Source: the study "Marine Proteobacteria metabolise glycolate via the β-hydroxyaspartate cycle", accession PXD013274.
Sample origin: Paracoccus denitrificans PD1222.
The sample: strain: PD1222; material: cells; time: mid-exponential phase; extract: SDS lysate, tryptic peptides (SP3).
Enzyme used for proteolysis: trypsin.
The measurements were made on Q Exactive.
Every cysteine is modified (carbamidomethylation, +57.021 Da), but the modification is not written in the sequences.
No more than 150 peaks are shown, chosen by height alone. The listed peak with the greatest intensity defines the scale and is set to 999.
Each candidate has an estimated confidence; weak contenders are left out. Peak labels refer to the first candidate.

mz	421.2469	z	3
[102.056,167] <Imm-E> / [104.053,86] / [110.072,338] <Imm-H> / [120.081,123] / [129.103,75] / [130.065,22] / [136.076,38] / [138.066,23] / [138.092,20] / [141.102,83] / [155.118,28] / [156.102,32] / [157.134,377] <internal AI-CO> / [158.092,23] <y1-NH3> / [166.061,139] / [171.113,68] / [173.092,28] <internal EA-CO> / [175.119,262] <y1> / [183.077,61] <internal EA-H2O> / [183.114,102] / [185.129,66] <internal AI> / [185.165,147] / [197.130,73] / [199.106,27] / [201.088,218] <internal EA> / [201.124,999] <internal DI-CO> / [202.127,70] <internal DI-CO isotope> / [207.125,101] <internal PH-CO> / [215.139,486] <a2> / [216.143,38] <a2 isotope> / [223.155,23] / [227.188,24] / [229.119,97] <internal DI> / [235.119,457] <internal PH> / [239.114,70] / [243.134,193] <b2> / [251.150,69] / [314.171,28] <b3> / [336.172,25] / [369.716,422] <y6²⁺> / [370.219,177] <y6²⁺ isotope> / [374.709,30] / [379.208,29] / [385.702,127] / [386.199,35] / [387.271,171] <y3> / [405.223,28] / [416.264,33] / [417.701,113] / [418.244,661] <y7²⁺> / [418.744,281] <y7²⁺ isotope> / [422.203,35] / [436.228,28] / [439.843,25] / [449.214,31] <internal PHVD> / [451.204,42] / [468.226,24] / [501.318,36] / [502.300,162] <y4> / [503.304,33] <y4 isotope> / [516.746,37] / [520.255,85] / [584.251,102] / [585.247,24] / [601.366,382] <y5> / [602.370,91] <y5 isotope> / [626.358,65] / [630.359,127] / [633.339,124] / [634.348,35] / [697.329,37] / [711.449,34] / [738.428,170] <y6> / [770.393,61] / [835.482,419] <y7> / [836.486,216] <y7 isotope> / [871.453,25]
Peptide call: LEAIPHVDIVR (firm)
Elemental formula: C57H96N16O16
Monoisotopic mass: 1260.7190 Da
Precursor mass error: -0.1 ppm
Intensity explained: 73%
Backbone bonds with an ion: 8 of 10
Protein: L-lysine 2,3-aminomutase (Pden_1666, A1B2L9)
Position in protein: 183-193
Protein's organism: Paracoccus denitrificans
Neutral mass: 1260.719 Da